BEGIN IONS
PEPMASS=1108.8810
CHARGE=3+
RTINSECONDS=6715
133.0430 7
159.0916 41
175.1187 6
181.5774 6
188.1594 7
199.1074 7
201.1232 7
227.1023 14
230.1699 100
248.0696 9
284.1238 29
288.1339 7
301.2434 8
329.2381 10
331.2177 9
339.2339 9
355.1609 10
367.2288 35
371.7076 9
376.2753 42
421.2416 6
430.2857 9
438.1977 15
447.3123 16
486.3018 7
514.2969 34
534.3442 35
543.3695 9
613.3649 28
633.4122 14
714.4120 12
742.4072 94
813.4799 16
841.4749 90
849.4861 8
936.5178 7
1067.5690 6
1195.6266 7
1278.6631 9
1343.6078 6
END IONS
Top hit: [+229.1629]-HFVEVPEGATWAEVTVC[+57.0215]SC[+57.0215]SSEVSAK[+229.1629] - secure, 99%
Molecular formula: C139[13C]8H228N34[15N]2O47S2
Calculated mass: 3323.6208 Da
Mass error: +0.1 ppm
Intensity explained: 91%
Bond coverage: 14 of 25
Protein: Tripeptidyl-peptidase 2 (Tpp2, Q64514)
Protein positions: 662-687
Residues whose order the peaks leave open: P6-E7, G8-A9, T10-V16, C17-C19, S21-E22
Ions assigned:
* 133.0430 = C(cam) immonium
* 159.0916 = W immonium
* 199.1074 = int. PE-CO
* 201.1232 = int. VT
* 227.1023 = int. PE
* 230.1699 = whole tag
* 248.0696 = int. C[+57.0215]S
* 284.1238 = int. PEG
* 288.1339 = int. TW
* 339.2339 = a1
* 355.1609 = int. PEGA
* 367.2288 = b1
* 371.7076 = b4 2+
* 376.2753 = y1
* 421.2416 = b5 2+
* 430.2857 = y2-NH3
* 447.3123 = y2
* 486.3018 = a2
* 514.2969 = b2
* 534.3442 = y3
* 613.3649 = b3
* 633.4122 = y4
* 714.4120 = a4
* 742.4072 = b4
* 813.4799 = a5
* 841.4749 = b5
* 849.4861 = y6
* 936.5178 = y7
* 1067.5690 = b7
* 1195.6266 = b9
* 1278.6631 = b10-H2O
* 1343.6078 = y10

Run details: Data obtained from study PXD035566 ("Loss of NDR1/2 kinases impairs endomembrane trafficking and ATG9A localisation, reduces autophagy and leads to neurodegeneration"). Sampled organism(s): Mus musculus. Sample details: strain: C57BL/6J background; material: hippocampus; time: postnatal day 20; extract: total proteome (phospho-enrichment flow-through), high-pH reversed-phase fraction; tmt mix: 5 control and 5 Ndr1/2 double knockout hippocampi; fraction: high-pH fraction 4. Protease: trypsin. The spectra come from Orbitrap Eclipse, and fragmentation was by HCD.